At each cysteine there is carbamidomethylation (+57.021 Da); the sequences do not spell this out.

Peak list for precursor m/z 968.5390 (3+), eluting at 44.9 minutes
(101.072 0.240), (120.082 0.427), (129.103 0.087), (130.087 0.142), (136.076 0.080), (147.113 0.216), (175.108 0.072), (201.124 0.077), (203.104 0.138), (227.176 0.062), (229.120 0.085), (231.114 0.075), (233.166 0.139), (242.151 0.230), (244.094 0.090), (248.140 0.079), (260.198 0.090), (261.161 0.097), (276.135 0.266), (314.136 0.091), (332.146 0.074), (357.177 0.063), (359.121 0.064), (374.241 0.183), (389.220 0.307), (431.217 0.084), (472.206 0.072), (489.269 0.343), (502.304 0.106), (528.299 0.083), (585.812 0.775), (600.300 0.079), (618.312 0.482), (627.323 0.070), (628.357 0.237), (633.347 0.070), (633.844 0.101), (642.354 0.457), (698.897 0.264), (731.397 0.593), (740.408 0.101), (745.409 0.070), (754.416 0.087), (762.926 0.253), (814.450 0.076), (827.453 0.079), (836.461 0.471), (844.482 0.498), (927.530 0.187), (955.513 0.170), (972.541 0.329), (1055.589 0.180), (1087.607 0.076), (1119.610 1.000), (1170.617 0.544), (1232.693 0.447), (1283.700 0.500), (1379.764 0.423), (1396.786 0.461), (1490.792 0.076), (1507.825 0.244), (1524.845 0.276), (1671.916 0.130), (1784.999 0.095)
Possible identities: {"TTEVLRNLQDLLQFIFQLIEDNIK": "99%"}
Mods: none
Molecular formula: C132H215N33O40
Matched intensity: 95%
Bonds covered: 20 of 23
Protein: Apolipoprotein B-100 (APOB, P04114)
Position in protein: 4292-4315
Organism: Homo sapiens
Order taken from the database: L5-N7
Assigned peaks: 101.072 immonium Q, 120.082 immonium F, 129.103 y1-H2O, 130.087 y1-NH3, 147.113 y1, 175.108 a2, 201.124 internal EV-CO, 203.104 b2, 227.176 internal LL, 229.120 internal EV, 233.166 internal FI-CO, 242.151 internal LQ, 244.094 internal QD, 248.140 internal QF-CO, 260.198 y2, 261.161 internal FI, 276.135 internal QF, 314.136 b3-H2O, 332.146 b3, 357.177 internal LQD, 359.121 internal EDN, 374.241 y3, 389.220 internal LQF, 431.217 b4, 472.206 internal IEDN, 489.269 y4, 502.304 internal LLQF, 528.299 b9^2, 585.812 b10^2, 600.300 y5-H2O, 618.312 y5, 633.347 b11-H2O^2, 633.844 b11-NH3^2, 642.354 b11^2, 698.897 b12^2, 731.397 y6, 745.409 y12-H2O^2, 754.416 y12^2, 762.926 b13^2, 814.450 b7, 827.453 y7-NH3, 836.461 b14^2, 844.482 y7, 927.530 b8, 955.513 y8-NH3, 972.541 y8, 1055.589 b9, 1119.610 y9, 1170.617 b10, 1232.693 y10, 1283.700 b11, 1379.764 y11, 1396.786 b12, 1490.792 y12-NH3, 1507.825 y12, 1524.845 b13, 1671.916 b14, 1784.999 b15

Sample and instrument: Source organism: Homo sapiens. Experimental condition: material: blood plasma; clinical group: obesity; extract: undepleted plasma digest. For digestion, trypsin was used. Fragmentation: HCD.